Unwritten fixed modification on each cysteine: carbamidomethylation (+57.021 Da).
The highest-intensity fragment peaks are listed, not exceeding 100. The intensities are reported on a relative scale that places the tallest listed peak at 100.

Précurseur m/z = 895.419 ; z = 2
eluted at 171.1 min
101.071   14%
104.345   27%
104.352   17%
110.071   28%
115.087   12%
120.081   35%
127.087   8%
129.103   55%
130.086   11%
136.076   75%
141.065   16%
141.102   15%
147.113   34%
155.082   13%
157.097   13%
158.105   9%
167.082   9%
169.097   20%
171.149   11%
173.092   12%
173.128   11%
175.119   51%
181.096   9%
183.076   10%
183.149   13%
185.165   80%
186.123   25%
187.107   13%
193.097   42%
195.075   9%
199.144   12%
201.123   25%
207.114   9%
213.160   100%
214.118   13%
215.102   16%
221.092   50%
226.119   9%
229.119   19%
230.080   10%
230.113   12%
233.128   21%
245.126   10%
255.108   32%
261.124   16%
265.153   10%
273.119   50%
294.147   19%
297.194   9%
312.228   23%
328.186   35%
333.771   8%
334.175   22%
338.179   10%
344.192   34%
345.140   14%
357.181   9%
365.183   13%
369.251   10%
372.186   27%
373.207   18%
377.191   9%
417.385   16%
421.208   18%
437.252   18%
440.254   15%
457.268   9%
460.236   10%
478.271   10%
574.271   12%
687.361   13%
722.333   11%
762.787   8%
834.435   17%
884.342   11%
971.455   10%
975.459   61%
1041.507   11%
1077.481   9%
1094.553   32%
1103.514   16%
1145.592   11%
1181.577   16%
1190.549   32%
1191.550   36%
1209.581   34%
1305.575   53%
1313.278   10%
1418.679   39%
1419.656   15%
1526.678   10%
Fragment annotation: y1 +R at 175.119 | y2 +Y at 338.179 | y3 +V at 437.252 | y7 at 975.459 | y9 +GA at 1103.514 | y10 +S at 1190.549 | y11 +D at 1305.575 | b3 +GTN at 273.119 | b4 +V at 372.186 | b2-H2O at 141.065 | b3-H2O at 255.108 | a3 at 245.126 | a4 at 344.192 | internal-GAP at 226.119 | internal-VLD at 328.186 | imm(Y) at 136.076 | y10 iso1 at 1191.550
Proposed peptides:
* GTNVLDSGAPYYDVYR (almost certain, 99%)
Modified residues: none
Calculated monoisotopic mass: 1788.8319 Da
Share of listed intensity explained: 29%
Protein: CoA-transferase family III protein (L490_4599, A0ABR4RKD9)
Position in protein: 218-233
Order not fixed by the main ion series: G1-N3, G8-A9, P10-D13
Probable second peptide in the scan: VLVVGNPANTNAYIAM[Oxidation]K/2 at m/z 895.98, with y1 at 147.113 | b2 at 213.160 | y2 at 294.147 | b3 at 312.228 | y3 at 365.183 | y4 at 478.271 | y9 at 1041.507

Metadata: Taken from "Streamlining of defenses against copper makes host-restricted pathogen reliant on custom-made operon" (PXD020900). Organism: Bordetella bronchiseptica. Recorded for this sample: material: cells; medium: Stainer-Scholte medium. Enzyme: trypsin. MS used: Q Exactive.